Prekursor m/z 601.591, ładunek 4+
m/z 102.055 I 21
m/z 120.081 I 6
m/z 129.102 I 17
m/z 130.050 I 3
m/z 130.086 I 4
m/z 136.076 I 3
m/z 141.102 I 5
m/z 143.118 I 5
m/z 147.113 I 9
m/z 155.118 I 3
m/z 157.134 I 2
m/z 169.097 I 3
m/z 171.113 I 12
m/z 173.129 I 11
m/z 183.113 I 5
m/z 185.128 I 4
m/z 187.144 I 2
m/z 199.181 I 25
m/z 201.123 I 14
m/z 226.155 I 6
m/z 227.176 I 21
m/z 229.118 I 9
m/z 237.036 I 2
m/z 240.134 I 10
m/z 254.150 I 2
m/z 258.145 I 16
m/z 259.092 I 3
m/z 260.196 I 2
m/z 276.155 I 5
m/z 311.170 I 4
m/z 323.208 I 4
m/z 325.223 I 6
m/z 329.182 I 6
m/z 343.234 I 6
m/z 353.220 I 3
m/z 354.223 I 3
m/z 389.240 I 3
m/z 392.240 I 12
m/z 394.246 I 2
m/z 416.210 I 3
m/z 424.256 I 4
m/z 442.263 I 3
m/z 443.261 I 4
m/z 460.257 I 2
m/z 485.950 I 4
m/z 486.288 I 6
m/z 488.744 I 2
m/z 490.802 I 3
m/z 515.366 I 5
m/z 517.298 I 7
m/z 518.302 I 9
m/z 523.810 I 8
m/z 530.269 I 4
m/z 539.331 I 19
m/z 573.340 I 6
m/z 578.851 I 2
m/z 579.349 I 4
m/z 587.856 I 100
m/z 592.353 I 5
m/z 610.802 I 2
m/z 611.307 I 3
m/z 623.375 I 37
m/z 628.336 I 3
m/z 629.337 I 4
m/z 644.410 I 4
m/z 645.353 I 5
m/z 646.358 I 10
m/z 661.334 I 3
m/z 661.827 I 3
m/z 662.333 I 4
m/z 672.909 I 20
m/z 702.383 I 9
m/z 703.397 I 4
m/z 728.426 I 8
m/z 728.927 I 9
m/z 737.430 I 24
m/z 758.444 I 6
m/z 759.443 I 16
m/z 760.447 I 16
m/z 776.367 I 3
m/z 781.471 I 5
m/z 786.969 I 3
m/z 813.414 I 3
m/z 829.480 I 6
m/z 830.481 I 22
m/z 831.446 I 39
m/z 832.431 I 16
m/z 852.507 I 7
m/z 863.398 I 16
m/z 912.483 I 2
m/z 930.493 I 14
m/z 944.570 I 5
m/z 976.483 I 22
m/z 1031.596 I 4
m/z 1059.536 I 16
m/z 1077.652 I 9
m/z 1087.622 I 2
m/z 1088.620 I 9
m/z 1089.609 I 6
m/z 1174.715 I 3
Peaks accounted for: y1 = 147.113 | y2 = 260.196 | y4 = 515.366 | y5 = 644.410 | y6 = 781.471 | y7 = 852.507 | y8^2+ = 490.802 | y9 = 1077.652 | y9^2+ = 539.331 | y10 = 1174.715 | y10^2+ = 587.856 | y10^3+ = 392.240 | y11^2+ = 623.375 | y12^2+ = 672.909 | y13^2+ = 737.430 | y14^2+ = 786.969 | y19^2+ = 1089.609 | b2 = 226.155 | b4 = 460.257 | b5 = 573.340 | b6 = 702.383 | b8 = 930.493 | b9 = 1059.536 | b9^2+ = 530.269 | y1-18 = 129.102 | y1-17 = 130.086 | y10-18^2+ = 578.851 | y10-17^2+ = 579.349 | y13-18^2+ = 728.426 | b7-18 = 813.414 | b8-18 = 912.483 | internal AP-28 = 141.102 | internal VA-28 = 143.118 | internal AP = 169.097 | internal VA = 171.113 | internal SI-28 = 173.129 | internal SI-18 = 183.113 | internal SI = 201.123 | internal EV = 229.118 | internal EE = 259.092 | internal PPK = 323.208 | internal APPK = 394.246 | E immonium = 102.055 | F immonium = 120.081 | y13-18^2+ iso1 = 728.927
Candidate sequences:
  KPFSIEEVEVAPPKAHEVRIK (almost certain, 99%)
Mods: none; Molecular formula: C110H179N29O31; Matched intensity: 54%; Backbone bonds with an ion: 17 of 20; Observed mass: 2402.335 Da; Stretches of unproven order: K1-P2, F3-S4, V18-R19

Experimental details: Sample source (organism): Homo sapiens. Sample conditions: method: Q Exactive, LC-MS/MS. Proteins were digested with trypsin. Fragmentation by HCD.